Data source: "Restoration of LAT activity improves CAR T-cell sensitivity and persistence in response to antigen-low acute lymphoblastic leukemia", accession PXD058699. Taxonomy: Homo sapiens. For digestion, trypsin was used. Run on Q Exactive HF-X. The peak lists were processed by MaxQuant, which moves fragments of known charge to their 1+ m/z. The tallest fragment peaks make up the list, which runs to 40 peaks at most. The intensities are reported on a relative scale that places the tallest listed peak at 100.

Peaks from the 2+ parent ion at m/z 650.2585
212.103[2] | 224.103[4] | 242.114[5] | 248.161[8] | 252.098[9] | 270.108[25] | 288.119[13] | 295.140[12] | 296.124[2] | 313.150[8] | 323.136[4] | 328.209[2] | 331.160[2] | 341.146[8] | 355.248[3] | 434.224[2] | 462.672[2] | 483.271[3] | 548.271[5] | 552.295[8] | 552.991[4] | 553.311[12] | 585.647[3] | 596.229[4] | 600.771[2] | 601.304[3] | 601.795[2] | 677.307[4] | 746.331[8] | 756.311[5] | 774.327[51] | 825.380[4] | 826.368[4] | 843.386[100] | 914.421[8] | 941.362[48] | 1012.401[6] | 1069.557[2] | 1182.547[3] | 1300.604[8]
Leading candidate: EGTAPS[Phospho]ENGETK
Posterior probability: 99%
Other candidates: none found
Mods: phosphorylation on S6 | Calculated monoisotopic mass: 1298.5028 Da | Neutral mass: 1298.502 Da | Order not shown by the fragments: E1-T3, P5-S6, G9-E10, T11-K12
Fragment assignments:
y2	248.161
b3-H2O	270.108
b3	288.119
b4-H2O	341.146
y4	434.224
y8-NH3^2+	462.672
y5	548.271
y6	677.307
y7-H3PO4	746.331
y8-H3PO4	843.386
y9-H3PO4	914.421
y8	941.362
y9	1012.401